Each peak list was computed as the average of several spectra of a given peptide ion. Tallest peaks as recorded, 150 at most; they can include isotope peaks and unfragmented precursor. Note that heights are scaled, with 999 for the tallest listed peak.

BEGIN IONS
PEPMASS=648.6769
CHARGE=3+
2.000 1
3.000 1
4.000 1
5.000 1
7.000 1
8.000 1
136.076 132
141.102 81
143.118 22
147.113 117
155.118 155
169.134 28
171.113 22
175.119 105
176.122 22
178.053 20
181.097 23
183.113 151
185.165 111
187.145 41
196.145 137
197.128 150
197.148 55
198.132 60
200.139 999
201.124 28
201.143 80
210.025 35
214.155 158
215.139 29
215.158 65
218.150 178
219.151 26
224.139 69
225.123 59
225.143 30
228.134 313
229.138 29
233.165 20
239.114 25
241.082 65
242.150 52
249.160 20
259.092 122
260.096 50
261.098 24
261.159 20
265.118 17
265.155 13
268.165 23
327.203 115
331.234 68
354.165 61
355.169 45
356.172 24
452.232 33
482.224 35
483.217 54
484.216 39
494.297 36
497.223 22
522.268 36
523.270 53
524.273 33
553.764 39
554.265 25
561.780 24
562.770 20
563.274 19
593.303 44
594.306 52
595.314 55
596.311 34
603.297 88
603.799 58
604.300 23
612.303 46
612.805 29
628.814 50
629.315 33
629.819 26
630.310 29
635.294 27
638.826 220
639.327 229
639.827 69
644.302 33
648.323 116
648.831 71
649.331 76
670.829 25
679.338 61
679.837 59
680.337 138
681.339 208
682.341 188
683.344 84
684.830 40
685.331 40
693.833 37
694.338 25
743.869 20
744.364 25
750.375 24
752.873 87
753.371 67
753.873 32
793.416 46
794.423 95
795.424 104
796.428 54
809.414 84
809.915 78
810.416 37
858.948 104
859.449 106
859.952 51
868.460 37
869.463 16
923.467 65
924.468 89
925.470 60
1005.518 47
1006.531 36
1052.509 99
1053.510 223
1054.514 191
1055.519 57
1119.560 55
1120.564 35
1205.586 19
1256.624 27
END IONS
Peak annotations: 147.113 = y1 +K | 218.150 = y2 +A | 331.234 = y3 +I | 494.297 = y4 +Y | 868.460 = y7 +C(cam)LT | 1005.518 = y8 +H | 1119.560 = y9 +N | 1256.624 = y10 +H | 628.814 = y10 2+ | 679.338 = y11 2+ +T | 752.873 = y12 2+ +F | 809.414 = y13 2+ +I | 858.948 = y14 2+ +V | 228.134 = b2 +NI | 327.203 = b3 +V | 201.124 = y2-NH3 | 670.829 = y11-NH3 2+ | 743.869 = y12-H2O 2+ | 744.364 = y12-NH3 2+ | 200.139 = a2 | 136.076 = Imm-Y | 201.143 = a2 M+1 | 219.151 = y2 M+1 | 229.138 = b2 M+1 | 629.315 = y10 2+ M+1 | 629.819 = y10 2+ M+2 | 630.310 = y10 2+ M+3 | 679.837 = y11 2+ M+1 | 753.371 = y12 2+ M+1 | 753.873 = y12 2+ M+2 | 809.915 = y13 2+ M+1 | 810.416 = y13 2+ M+2 | 859.449 = y14 2+ M+1 | 859.952 = y14 2+ M+2 | 869.463 = y7 M+1 | 1006.531 = y8 M+1 | 1120.564 = y9 M+1
Assignment: NIVIFTHNHC(cam)LTYIAK (0.99)
Mods: carbamidomethylation on C10 | Molecular formula: C89H138N24O23S | Calculated mass: 1943.0087 Da | Protein: Lipopolysaccharide core heptose(II)-phosphate phosphatase (ais, P45565) | Organism: Escherichia coli | Order not fixed by the main ion series: N1-I2, C10-T12

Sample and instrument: The sample was prepared from Escherichia coli. The spectra were recorded with HCD fragmentation.